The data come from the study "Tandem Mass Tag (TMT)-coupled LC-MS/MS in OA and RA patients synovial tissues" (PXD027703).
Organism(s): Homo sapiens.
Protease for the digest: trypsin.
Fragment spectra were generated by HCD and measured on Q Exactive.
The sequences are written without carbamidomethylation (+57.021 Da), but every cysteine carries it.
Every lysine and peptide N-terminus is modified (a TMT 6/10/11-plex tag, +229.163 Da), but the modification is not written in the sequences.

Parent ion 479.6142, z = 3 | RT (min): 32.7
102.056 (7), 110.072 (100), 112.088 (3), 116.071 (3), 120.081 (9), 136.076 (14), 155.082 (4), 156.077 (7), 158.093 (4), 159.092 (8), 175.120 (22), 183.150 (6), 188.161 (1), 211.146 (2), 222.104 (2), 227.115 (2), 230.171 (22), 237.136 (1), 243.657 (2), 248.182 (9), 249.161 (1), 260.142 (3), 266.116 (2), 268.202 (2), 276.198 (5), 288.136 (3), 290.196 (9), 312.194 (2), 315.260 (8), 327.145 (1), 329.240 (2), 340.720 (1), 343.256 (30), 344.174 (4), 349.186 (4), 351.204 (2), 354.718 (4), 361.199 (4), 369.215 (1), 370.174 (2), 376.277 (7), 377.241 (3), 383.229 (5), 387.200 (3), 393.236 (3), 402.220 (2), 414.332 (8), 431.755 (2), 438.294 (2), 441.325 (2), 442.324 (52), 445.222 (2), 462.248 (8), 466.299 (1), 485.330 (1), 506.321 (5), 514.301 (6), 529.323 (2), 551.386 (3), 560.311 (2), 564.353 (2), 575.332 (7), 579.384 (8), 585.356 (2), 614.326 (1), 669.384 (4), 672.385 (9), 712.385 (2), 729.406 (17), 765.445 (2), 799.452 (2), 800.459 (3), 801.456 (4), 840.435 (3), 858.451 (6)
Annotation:
175.120	y1 +R
361.199	y2 +W
462.248	y3 +T
575.332	y4 +L
672.385	y5 +P
729.406	y6 +G
858.451	y7 +E
343.256	b1 +L
442.324	b2 +V
579.384	b3 +H
290.196	b3++
354.718	b4++ +E
765.445	b5 +G
383.229	b5++
431.755	b6++ +P
158.093	y1-NH3
344.174	y2-NH3
445.222	y3-NH3
712.385	y6-NH3
840.435	y7-H2O
315.260	a1
414.332	a2
551.386	a3
155.082	int(GP)
183.150	int(PL-CO)
211.146	int(PL)
237.136	int(VH)
260.142	int(TW-CO)
288.136	int(TW)
312.194	int(PLT)
369.215	int(GPLT)
102.056	imm(E)
110.072	imm(H)
112.088	imm(R-NH3)
159.092	imm(W)
230.171	whole tag
Interpretation: LVHEGPLTWR
Posterior probability: 0.99
Modifications: only the fixed ones
Calculated mass: 1435.8139 Da
Backbone bonds with an ion: 9 of 9
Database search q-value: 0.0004
Protein match: Rho guanine nucleotide exchange factor 1 (ARHGEF1, Q92888)
Location: 648-657
Species: Homo sapiens
Neutral mass: 1435.821 Da
Order taken from the database: none